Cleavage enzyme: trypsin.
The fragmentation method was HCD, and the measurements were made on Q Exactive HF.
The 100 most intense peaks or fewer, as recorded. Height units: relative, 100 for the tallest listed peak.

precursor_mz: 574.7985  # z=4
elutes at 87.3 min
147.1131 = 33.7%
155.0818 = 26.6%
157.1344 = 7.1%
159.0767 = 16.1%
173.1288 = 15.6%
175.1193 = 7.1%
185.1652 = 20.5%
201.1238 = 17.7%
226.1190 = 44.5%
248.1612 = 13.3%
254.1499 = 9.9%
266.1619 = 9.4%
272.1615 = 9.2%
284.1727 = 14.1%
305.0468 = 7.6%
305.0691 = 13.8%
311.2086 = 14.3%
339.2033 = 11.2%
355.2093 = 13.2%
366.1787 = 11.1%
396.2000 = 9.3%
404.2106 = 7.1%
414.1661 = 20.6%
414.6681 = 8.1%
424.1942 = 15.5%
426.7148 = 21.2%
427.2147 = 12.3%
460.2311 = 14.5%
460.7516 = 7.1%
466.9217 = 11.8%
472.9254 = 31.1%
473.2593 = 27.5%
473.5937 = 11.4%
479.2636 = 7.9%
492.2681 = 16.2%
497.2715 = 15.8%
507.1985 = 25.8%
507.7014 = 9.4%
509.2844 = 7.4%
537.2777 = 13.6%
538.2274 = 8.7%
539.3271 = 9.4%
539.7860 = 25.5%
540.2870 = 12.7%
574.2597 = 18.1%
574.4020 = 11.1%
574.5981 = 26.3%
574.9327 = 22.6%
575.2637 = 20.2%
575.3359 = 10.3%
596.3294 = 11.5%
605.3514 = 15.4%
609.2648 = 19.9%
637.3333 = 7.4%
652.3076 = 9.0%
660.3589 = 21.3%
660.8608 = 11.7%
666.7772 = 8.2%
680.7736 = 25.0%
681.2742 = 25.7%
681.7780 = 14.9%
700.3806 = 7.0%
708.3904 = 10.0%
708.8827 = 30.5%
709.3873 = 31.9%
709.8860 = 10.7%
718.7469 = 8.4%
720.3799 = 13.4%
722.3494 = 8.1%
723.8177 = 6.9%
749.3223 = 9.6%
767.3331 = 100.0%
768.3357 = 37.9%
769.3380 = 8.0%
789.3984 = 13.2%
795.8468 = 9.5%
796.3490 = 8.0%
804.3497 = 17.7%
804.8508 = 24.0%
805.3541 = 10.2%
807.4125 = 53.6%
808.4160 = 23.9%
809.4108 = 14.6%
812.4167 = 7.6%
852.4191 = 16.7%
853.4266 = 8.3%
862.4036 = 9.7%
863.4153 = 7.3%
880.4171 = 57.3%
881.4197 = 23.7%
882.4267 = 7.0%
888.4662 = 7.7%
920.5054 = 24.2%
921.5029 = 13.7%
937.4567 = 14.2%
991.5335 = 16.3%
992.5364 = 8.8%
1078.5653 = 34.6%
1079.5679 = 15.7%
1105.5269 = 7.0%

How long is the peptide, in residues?
The peptide has 23 residues.

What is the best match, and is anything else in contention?
1) SAAGHLDDLPGALSALSDLHAHK	0.99

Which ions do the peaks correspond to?
767.3331 = b8; 880.4171 = b9; 807.4125 = y7; 226.1190 = int PGA; 768.3357 = b8 13C; 1078.5653 = y10; 147.1131 = y1; 709.3873 = y14^2 13C; 472.9254 = y14^3; 708.8827 = y14^2; 473.2593 = y14^3 13C; 155.0818 = int PG; 539.7860 = y10^2; 808.4160 = y7 13C; 881.4197 = b9 13C; 660.3589 = y13^2; 201.1238 = int LS; 852.4191 = a9; 991.5335 = y9; 492.2681 = y4; 159.0767 = b2; 497.2715 = int PGALSA; 1079.5679 = y10 13C; 173.1288 = int LS-28; 424.1942 = b5; 605.3514 = y5; 284.1727 = y2; 537.2777 = b6; 720.3799 = y6; 789.3984 = y7-18; 355.2093 = y3; 540.2870 = y10^2 13C; 660.8608 = y13^2 13C; 596.3294 = y11^2; 473.5937 = y14^3 13C2; 339.2033 = int LPGA; 366.1787 = int HLD; 709.8860 = y14^2 13C2; 254.1499 = int ALS-18; 862.4036 = b9-18; 749.3223 = b8-18; 266.1619 = y2-18; 396.2000 = a5; 272.1615 = int ALS; 652.3076 = b7; 992.5364 = y9 13C; 853.4266 = a9 13C; 769.3380 = b8 13C2; 509.2844 = a6; 404.2106 = y7^2; 460.7516 = y8^2; 882.4267 = b9 13C2; 1105.5269 = b12

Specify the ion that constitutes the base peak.
You are looking at b8 at m/z 767.3331, which corresponds to the first 8 residues (SAAGHLDD), charge 1+.

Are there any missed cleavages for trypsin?
No.

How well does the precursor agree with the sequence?
The calculated m/z is 574.7975, so the error is +1.8 ppm.

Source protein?
Hemoglobin subunit alpha (Hba, P01942), residues 69 to 91; number of other genes with the same peptide: 1.